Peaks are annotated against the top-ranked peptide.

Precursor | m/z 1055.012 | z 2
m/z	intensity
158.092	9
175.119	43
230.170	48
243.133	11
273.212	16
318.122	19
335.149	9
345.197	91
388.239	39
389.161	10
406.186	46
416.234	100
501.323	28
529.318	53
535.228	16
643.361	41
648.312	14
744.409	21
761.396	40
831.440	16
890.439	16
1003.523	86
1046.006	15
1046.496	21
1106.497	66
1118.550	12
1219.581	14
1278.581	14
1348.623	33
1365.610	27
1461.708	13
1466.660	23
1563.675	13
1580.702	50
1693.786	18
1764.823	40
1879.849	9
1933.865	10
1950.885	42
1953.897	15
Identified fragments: 158.092 y(1)-NH3; 175.119 y(1); 230.170 cleaved tag; 243.133 int. IE; 318.122 y(2)-NH3; 335.149 y(2); 345.197 b(1); 388.239 a(2); 389.161 y(3)-NH3; 406.186 y(3); 416.234 b(2); 501.323 a(3); 529.318 b(3); 535.228 y(4); 643.361 b(4); 648.312 y(5); 744.409 b(5); 761.396 y(6); 831.440 b(6); 890.439 y(7); 1003.523 y(8); 1046.006 precursor-H2O++; 1046.496 precursor-NH3++; 1106.497 b(8); 1118.550 y(9); 1219.581 b(9); 1278.581 y(10); 1348.623 b(10); 1365.610 y(11); 1461.708 b(11); 1466.660 y(12); 1563.675 y(13)-NH3; 1580.702 y(13); 1693.786 y(14); 1764.823 y(15)
Rank 1: (tmt)-DAINTSC(cam)DIELLEAC(cam)R
Est. probability: 99%
Mods: a TMT 6/10/11-plex tag on the N-terminus, carbamidomethylation on C7 and carbamidomethylation on C15
Share of listed intensity explained: 92%
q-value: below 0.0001
Protein match: Myosin heavy chain 95F (jar, Q01989)
Protein positions: 1075-1090
Measured neutral mass: 2108.009 Da

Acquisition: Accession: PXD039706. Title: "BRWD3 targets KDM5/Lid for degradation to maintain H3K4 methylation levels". Organism of origin: Drosophila melanogaster. The protein sample was treated with trypsin for digestion. Data were collected with HCD fragmentation on Orbitrap Fusion.